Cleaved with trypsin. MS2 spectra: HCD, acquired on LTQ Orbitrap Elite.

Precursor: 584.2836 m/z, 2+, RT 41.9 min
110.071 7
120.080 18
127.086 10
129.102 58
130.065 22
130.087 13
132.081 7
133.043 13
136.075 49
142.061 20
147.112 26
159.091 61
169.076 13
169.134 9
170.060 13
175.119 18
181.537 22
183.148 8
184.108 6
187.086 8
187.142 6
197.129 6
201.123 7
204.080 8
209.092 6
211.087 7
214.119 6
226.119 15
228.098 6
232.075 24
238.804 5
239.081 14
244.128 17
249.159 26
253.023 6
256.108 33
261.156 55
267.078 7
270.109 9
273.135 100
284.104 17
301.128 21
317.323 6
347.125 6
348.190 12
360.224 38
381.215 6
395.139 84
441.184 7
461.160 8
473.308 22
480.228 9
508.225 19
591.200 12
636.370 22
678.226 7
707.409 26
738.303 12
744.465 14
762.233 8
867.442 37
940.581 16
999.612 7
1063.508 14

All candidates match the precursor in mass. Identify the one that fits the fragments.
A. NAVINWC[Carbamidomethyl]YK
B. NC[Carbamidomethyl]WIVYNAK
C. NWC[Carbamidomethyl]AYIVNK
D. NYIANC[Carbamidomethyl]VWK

C (NWC[Carbamidomethyl]AYIVNK).

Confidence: very strong
Peak labels:
y1: 147.11
y2: 261.16
y3: 360.22
y4: 473.31
y5: 636.37
y6: 707.41
y7: 867.44
b2: 301.13
b3: 461.16
y1-H2O: 129.10
y1-NH3: 130.09
y2-NH3: 244.13
b2-NH3: 284.10
a2: 273.14
internal-C[Carbamidomethyl]A-CO: 204.08
internal-VN: 214.12
internal-C[Carbamidomethyl]A: 232.08
internal-AYI: 348.19
internal-C[Carbamidomethyl]AY: 395.14
internal-C[Carbamidomethyl]AYI: 508.23
C(cam) immonium: 133.04
Y immonium: 136.08
W immonium: 159.09